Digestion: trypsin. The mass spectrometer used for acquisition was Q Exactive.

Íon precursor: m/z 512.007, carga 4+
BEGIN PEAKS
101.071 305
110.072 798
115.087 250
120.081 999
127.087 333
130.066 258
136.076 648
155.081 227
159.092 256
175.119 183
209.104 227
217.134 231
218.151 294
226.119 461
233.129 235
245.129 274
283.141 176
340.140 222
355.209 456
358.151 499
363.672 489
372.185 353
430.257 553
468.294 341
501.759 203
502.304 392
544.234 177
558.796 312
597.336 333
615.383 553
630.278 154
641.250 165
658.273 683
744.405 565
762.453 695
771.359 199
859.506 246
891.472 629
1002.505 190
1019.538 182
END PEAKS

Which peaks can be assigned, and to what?
218.151 -> y2 +AK, 355.209 -> y3 +H, 468.294 -> y4 +L, 597.336 -> y5 +E, 744.405 -> y6 +F, 891.472 -> y7 +F, 1019.538 -> y8 +Q, 558.796 -> y9++ +P, 358.151 -> b3 +GYH, 544.234 -> b4 +W, 658.273 -> b5 +N, 771.359 -> b6 +I, 1002.505 -> y8-NH3, 501.759 -> y8-NH3++, 340.140 -> b3-H2O, 641.250 -> b5-NH3, 630.278 -> a5, 127.087 -> internal-GP-CO, 155.081 -> internal-GP, 209.104 -> internal-HA, 226.119 -> internal-PQ, 283.141 -> internal-GPQ, 101.071 -> Imm-Q, 110.072 -> Imm-H, 120.081 -> Imm-F, 136.076 -> Imm-Y, 159.092 -> Imm-W

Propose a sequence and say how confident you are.
GYHWNITGPQFFELHAK 99%

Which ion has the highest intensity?
m/z 120.081 = Imm-F; the immonium ion of phenylalanine.

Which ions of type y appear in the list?
y2, y3, y4, y5, y6, y7, y8 and y9.

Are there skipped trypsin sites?
Count: 0.